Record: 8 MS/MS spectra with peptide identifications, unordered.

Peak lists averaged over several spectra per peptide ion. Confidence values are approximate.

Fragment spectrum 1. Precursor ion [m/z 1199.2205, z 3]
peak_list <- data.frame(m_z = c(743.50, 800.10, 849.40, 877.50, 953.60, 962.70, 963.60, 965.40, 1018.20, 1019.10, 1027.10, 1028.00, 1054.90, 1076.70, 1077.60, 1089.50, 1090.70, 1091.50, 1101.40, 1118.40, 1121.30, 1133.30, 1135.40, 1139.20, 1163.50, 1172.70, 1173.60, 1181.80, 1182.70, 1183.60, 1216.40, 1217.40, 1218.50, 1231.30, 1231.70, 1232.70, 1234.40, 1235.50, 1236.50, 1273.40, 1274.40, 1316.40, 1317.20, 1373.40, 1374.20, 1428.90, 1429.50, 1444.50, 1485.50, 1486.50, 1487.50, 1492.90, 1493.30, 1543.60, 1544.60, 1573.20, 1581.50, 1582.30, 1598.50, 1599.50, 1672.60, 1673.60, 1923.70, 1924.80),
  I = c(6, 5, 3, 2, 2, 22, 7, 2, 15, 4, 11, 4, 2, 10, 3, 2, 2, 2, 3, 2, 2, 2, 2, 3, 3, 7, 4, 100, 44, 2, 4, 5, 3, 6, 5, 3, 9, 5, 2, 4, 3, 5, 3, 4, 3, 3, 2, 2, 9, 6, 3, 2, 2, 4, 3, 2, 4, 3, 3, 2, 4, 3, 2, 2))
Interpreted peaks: 1101.40 -> y8 | 1216.40 -> y9 +D | 1273.40 -> y10 +G | 1485.50 -> y12 +PD | 1598.50 -> y13 +L | 1923.70 -> y16 +PEV | 962.70 -> y16^2 | 1027.10 -> y17^2 +E | 1076.70 -> y18^2 +V | 1231.30 -> y21^2 +VPI | 965.40 -> b8 | 1135.40 -> b10 +GL | 1234.40 -> b11 +V | 1543.60 -> b14 +PIV | 1217.40 -> b11-NH3 | 1018.20 -> y17-H2O^2 or y17-NH3^2 | 1181.80 -> y20^2 or b22-H2O^2 | 1218.50 -> b11-NH3 isotope | 1235.50 -> b11 isotope | 1274.40 -> y10 isotope | 1486.50 -> y12 isotope | 1544.60 -> b14 isotope | 1599.50 -> y13 isotope | 1924.80 -> y16 isotope
Assignment: YASIC(cam)QQNGLVPIVEPEVLPDGDHDLEHC(cam)QY (99%)

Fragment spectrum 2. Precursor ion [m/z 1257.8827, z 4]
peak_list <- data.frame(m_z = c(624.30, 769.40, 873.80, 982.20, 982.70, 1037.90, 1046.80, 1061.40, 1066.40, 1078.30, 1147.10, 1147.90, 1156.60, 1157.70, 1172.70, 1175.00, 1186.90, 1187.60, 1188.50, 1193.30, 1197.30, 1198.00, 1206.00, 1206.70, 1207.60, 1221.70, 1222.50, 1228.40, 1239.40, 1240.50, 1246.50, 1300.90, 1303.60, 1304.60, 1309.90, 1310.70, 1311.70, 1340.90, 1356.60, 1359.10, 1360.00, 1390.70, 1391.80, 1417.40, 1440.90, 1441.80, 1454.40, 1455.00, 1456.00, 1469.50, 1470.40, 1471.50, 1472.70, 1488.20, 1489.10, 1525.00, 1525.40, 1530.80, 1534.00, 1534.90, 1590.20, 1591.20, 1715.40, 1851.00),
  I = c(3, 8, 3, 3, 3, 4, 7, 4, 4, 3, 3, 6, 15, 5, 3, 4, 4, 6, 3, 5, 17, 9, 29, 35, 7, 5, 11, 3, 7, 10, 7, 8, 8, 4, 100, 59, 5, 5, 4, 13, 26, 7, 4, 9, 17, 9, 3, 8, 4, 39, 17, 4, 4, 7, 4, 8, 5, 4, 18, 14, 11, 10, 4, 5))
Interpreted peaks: 769.40 -> y6 | 1246.50 -> y11 | 1303.60 -> y12 +G | 1390.70 -> y13 +S | 1851.00 -> y17 | 1309.90 -> y25^2 | 1359.10 -> y26^2 +V | 1440.90 -> y27^2 +Y | 1469.50 -> y28^2 +G | 1534.00 -> y29^2 +E | 1715.40 -> y32^2 +SYI | 1417.40 -> y39^3 | 1172.70 -> b11 | 1356.60 -> b13 +LA | 982.20 -> b18^2 | 1156.60 -> b21^2 +EGY | 1206.00 -> b22^2 +V | 1197.30 -> b22-H2O^2 | 1590.20 -> y30^2 or b30^2 | 1304.60 -> y12 isotope | 1391.80 -> y13 isotope
Assignment: TPAGLQVLNDYLADKSYIEGYVPSQADVAVFEAISGPPPADLC(cam)HALR (90%)

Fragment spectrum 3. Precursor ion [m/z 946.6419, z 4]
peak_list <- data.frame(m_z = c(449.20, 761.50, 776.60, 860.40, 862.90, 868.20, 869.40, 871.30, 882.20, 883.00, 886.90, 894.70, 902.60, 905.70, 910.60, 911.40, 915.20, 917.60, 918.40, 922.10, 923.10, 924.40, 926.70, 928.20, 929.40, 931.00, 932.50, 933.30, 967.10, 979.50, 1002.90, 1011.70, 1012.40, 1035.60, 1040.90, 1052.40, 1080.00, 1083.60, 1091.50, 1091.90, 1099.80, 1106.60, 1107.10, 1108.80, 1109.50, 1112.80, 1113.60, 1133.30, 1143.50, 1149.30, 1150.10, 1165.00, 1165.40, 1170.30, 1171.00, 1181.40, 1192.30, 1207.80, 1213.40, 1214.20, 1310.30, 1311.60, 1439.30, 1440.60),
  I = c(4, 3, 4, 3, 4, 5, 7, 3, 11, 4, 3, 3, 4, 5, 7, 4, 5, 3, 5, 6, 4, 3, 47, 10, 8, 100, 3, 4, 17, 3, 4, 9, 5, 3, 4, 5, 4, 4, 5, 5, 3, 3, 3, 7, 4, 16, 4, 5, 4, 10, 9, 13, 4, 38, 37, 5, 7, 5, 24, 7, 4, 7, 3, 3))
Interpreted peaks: 926.70 -> y15^2 | 1011.70 -> y17^2 +GL | 1112.80 -> y28^3 | 449.20 -> b4 | 1052.40 -> b9 | 1181.40 -> b10 +E | 882.20 -> b15^2 | 967.10 -> b17^2 +GL | 1213.40 -> b31^3
Assignment: Q(pyro)EAHSEEEEEEEEGHGLPM(ox)SLEDEEEEEKDKK (99%)

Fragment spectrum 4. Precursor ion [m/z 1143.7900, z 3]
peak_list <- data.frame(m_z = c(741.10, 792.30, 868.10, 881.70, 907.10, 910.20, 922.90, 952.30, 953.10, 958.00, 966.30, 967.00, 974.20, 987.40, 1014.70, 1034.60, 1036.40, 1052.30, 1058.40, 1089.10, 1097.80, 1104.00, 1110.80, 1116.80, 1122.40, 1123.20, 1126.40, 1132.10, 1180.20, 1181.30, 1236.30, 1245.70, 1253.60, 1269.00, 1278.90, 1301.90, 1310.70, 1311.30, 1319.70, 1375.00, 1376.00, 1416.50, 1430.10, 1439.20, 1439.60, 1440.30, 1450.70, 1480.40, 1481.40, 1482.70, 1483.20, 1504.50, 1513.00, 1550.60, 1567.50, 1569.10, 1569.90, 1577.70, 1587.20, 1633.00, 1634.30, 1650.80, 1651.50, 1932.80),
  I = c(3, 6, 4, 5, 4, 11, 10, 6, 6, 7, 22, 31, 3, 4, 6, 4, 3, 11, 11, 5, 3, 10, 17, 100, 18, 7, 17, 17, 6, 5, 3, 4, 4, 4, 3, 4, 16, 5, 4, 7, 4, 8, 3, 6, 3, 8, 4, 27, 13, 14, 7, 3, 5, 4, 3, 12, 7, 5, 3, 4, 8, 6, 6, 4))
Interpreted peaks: 792.30 -> y6 | 1036.40 -> y8 +ED | 1480.40 -> y12 | 1650.80 -> y14 +GL | 922.90 -> y16^2 +GH | 987.40 -> y17^2 +E | 1116.80 -> y19^2 +EE | 1245.70 -> y21^2 +EE | 1439.20 -> y24^2 +EEE | 1482.70 -> y25^2 +S | 1058.40 -> y27^3 +AH | 1319.70 -> b23^2 | 1513.00 -> b26^2 +EEE | 1567.50 -> b13-H2O | 1132.10 -> b20-H2O^2 | 910.20 -> b16-H2O^2 or b16-NH3^2 | 966.30 -> b25^3 or b17-H2O^2 | 1569.10 -> b27-NH3^2 or b27-H2O^2 | 1481.40 -> y12 isotope
Assignment: QEAHSEEEEEEEEGHGLPM(ox)SLEDEEEEEK (99%)

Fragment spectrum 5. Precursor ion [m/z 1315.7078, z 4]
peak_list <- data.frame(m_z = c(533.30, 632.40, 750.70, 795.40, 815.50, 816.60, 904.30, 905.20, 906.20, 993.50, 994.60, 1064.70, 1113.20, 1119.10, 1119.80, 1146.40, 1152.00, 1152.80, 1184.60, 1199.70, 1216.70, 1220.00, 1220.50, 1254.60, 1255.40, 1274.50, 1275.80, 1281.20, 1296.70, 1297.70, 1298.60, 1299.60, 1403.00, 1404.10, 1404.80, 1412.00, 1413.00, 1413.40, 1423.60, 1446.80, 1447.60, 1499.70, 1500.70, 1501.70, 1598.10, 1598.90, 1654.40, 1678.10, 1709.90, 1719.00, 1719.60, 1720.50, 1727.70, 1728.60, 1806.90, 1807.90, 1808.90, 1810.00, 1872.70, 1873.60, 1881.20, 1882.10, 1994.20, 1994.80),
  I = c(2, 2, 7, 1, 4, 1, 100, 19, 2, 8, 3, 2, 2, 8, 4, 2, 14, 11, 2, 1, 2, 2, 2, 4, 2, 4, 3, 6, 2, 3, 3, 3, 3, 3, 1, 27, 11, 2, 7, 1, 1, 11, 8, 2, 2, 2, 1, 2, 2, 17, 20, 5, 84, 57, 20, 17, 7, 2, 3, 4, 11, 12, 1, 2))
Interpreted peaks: 993.50 -> y11 | 1274.50 -> y14 +PLA | 1499.70 -> y16 +PQ | 1709.90 -> y18 +PI | 1806.90 -> y19 +P | 1220.00 -> y26^2 | 1412.00 -> b26^2 | 1678.10 -> b32^2 | 1727.70 -> b33^2 +V | 1881.20 -> b36^2 +PPI | 904.30 -> b16^2 or y19^2 | 1152.00 -> b33^3 or y36^3 | 994.60 -> y11 isotope | 1500.70 -> y16 isotope
Assignment: QEDIAAFADYRPTEVTSLKPQAPPPVPPPVAAVPPIPQPLAPTPSAAPAGPK (90%)

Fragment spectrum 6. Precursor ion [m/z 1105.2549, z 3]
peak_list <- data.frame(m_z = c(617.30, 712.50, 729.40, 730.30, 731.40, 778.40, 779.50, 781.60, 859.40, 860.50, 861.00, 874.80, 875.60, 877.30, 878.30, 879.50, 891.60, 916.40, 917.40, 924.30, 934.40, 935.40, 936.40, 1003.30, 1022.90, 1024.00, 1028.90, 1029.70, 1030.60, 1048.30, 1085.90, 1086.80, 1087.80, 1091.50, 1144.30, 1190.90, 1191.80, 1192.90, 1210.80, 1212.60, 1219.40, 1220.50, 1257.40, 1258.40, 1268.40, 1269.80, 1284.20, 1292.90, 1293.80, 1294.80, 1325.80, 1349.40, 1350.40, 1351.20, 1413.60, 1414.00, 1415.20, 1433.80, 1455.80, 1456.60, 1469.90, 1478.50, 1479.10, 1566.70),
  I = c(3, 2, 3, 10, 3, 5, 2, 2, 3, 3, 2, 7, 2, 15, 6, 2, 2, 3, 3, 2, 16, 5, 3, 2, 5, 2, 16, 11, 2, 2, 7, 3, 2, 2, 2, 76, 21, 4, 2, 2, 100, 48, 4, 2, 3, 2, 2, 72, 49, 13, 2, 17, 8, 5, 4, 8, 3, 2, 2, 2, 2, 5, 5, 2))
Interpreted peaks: 778.40 -> y6 | 1091.50 -> y9 +EAI | 1220.50 -> y10 +E | 1028.90 -> y18^2 | 1190.90 -> y21^2 +PIL | 1219.40 -> y22^2 +G | 1292.90 -> y23^2 +F | 1349.40 -> y24^2 +I | 1414.00 -> y25^2 +E | 617.30 -> b5 | 730.30 -> b6 +I | 877.30 -> b7 +F | 934.40 -> b8 +G | 1455.80 -> b26^2 | 859.40 -> b7-H2O | 916.40 -> b8-H2O | 731.40 -> b6 isotope | 779.50 -> y6 isotope | 878.30 -> b7 isotope | 935.40 -> b8 isotope
Assignment: VMQEEIFGPILPIVSVKNVEEAINFINDR (99%)

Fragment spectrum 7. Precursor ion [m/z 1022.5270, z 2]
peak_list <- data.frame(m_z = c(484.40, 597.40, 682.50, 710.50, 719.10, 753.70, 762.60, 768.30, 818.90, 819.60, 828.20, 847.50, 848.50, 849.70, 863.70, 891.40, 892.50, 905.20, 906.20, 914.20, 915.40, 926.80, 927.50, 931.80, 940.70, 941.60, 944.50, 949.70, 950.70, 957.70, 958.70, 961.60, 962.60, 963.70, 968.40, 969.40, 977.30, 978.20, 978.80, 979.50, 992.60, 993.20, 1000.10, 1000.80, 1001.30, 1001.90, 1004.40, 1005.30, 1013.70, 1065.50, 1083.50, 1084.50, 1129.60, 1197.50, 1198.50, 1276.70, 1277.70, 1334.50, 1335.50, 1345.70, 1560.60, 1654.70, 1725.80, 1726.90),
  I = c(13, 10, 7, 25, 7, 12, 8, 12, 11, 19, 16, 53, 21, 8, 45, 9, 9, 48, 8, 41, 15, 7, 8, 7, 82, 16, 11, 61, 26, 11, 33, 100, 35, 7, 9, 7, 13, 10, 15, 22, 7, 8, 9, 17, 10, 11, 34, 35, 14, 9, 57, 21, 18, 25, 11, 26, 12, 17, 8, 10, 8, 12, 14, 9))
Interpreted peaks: 768.30 -> y7 | 915.40 -> y8 +F | 1083.50 -> y10 +PA | 1197.50 -> y11 +N | 1334.50 -> y12 +H | 484.40 -> b4 | 597.40 -> b5 +L | 710.50 -> b6 +L | 847.50 -> b7 +H | 961.60 -> b8 +N | 1129.60 -> b10 +PA | 1276.70 -> b11 +F | 719.10 -> b12^2 +C(cam) | 762.60 -> b13^2 +S | 1654.70 -> b14 +M | 1725.80 -> b15 +A | 863.70 -> b15^2 | 914.20 -> b16^2 +T | 949.70 -> b17^2 +A | 968.40 -> y9-H2O | 1065.50 -> y10-H2O | 944.50 -> b8-NH3 | 682.50 -> a6 | 819.60 -> a7 | 1013.70 -> prec-H2O^2 | 848.50 -> b7 isotope | 962.60 -> b8 isotope | 1084.50 -> y10 isotope | 1198.50 -> y11 isotope | 1277.70 -> b11 isotope | 1335.50 -> y12 isotope | 1726.90 -> b15 isotope
Assignment: VRVELLHNPAFC(cam)SMATAK (99%)

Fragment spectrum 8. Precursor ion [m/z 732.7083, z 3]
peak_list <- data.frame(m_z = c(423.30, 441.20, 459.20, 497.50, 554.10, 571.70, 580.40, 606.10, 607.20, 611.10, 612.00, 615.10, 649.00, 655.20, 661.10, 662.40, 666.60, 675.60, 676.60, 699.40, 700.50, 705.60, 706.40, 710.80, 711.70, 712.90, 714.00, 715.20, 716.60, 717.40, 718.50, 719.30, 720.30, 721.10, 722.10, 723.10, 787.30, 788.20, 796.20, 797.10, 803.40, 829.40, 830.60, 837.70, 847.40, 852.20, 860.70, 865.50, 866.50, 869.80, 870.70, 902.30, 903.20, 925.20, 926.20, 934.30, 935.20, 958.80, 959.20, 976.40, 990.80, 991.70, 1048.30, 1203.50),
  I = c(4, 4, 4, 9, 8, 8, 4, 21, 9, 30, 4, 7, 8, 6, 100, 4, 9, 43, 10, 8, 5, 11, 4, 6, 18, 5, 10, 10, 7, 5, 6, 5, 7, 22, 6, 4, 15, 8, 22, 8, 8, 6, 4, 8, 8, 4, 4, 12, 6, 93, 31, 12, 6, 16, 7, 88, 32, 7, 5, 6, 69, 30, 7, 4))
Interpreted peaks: 423.30 -> y3 +YLK | 865.50 -> y7 | 497.50 -> y8^2 +K | 611.10 -> y10^2 +NL | 675.60 -> y11^2 +E | 796.20 -> y13^2 +QI | 869.80 -> y14^2 +M(ox) | 934.30 -> y15^2 +E | 990.80 -> y16^2 +L | 661.10 -> y16^3 | 459.20 -> b4 | 606.10 -> b5 +M(ox) | 1203.50 -> b10 | 666.60 -> b11^2 or y11-H2O^2 | 866.50 -> y7 isotope
Assignment: TDLEM(ox)QIENLKEELAYLK (99%)

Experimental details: The sample comes from Rattus norvegicus. Fragmentation = CID. The fragment scans are low resolution (about ±0.5 m/z).